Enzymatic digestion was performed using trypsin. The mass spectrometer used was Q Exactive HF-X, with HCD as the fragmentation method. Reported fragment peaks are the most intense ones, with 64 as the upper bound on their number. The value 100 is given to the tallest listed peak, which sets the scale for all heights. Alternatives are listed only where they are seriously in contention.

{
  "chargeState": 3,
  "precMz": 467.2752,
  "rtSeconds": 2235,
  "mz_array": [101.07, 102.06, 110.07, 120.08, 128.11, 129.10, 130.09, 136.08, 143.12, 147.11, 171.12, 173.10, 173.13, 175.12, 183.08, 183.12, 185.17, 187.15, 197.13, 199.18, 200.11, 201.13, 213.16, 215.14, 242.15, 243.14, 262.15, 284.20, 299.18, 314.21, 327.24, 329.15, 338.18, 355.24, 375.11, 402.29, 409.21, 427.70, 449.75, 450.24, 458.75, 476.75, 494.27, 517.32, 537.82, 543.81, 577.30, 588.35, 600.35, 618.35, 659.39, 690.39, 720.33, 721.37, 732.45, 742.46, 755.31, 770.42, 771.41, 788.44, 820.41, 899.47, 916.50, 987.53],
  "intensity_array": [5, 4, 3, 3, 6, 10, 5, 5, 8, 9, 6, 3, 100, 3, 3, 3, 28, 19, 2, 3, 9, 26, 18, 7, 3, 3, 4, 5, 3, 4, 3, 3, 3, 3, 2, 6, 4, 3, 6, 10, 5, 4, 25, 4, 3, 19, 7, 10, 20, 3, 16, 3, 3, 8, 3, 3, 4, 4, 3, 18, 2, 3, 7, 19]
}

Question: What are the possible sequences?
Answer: SIIVAQEAADRVK (confidence 99%)

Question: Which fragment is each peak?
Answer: 101.07 is immonium Q, 102.06 is immonium E, 129.10 is y1-H2O, 130.09 is y1-NH3, 143.12 is int(VA-CO), 147.11 is y1, 171.12 is int(VA), 173.13 is a2, 183.12 is b2-H2O, 185.17 is int(IV-CO), 200.11 is int(AQ), 201.13 is b2, 213.16 is int(IV), 284.20 is int(IVA), 299.18 is int(VAQ), 314.21 is b3, 329.15 is int(AQE), 402.29 is y3, 449.75 is y8-H2O++, 450.24 is y8-NH3++, 458.75 is y8++, 494.27 is y9++, 517.32 is y4, 543.81 is y10++, 588.35 is y5, 600.35 is y11++, 618.35 is b12-H2O++, 659.39 is y6, 770.42 is y7-H2O, 771.41 is y7-NH3, 788.44 is y7, 899.47 is y8-NH3, 916.50 is y8, 987.53 is y9

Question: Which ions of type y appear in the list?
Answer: y1, y3, y4, y5, y6, y7, y8, y9, y10 and y11.

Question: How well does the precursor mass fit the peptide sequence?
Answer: Referenced to the computed m/z of 467.2683, the error is +14.8 ppm.

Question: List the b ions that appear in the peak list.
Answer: b2 and b3.

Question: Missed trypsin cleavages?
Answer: No cut occurred after R11, so the count is 1.